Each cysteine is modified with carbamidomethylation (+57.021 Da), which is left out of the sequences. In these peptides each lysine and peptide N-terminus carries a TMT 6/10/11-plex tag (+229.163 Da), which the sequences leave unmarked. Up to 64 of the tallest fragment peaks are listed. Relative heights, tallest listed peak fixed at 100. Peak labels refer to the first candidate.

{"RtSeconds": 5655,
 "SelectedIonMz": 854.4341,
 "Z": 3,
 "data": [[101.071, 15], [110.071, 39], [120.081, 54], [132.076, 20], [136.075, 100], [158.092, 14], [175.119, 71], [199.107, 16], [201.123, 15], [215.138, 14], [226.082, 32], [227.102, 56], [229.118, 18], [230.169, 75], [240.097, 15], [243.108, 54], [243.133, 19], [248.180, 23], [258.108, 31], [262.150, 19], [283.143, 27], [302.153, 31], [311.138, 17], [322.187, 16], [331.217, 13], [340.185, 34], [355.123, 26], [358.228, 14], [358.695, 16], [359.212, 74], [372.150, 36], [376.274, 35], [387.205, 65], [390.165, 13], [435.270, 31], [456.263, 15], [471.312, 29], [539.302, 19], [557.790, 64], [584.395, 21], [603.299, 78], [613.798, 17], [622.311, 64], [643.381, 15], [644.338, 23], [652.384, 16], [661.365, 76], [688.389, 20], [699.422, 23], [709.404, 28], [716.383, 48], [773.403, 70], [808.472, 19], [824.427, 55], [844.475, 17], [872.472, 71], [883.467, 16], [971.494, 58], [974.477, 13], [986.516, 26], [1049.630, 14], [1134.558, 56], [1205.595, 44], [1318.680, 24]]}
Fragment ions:
175.119 → y1
322.187 → y2
435.270 → y3
661.365 → y5
824.427 → y6
971.494 → y7
1134.558 → y8
1205.595 → y9
1318.680 → y10
359.212 → b1
456.263 → b2
603.299 → b3
716.383 → b4
773.403 → b5
872.472 → b6
986.516 → b7
158.092 → y1-17
644.338 → y5-17
539.302 → b3-64
652.384 → b4-64
709.404 → b5-64
808.472 → b6-64
331.217 → a1
688.389 → a4
844.475 → a6
199.107 → int(PE-28)
215.138 → int(EL-28)
227.102 → int(PE)
240.097 → int(QE-18)
243.108 → int(NQ)
243.133 → int(EL)
258.108 → int(QE)
283.143 → int(YF-28)
311.138 → int(YF)
340.185 → int(PEL)
372.150 → int(NQE)
390.165 → int(YPE)
101.071 → imm. Q
120.081 → imm. F
136.075 → imm. Y
230.169 → whole tag
Peptide call: EPM(ox)IGVNQELAYFYPELFR
Confidence: confident
PTMs: oxidation on M3 | Molecular formula: C117[13C]4H178N25[15N]O33S | Calculated monoisotopic mass: 2560.2875 Da | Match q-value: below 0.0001 | Protein: Alpha-S1-casein (CSN1S1, P02662) | Organism: Bos taurus | Residues the ladder does not order: Q8-E9, P15-E16

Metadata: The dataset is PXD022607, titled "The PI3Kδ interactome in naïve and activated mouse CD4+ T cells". Species: Mus musculus. Sample details: material: CD4+ T cell blasts; extract: streptavidin affinity purification; mixed: p110δ-AviTag vs control pull-down, unstimulated vs TCR-stimulated. Proteolysis was carried out with trypsin. These are HCD spectra acquired on Q Exactive Plus.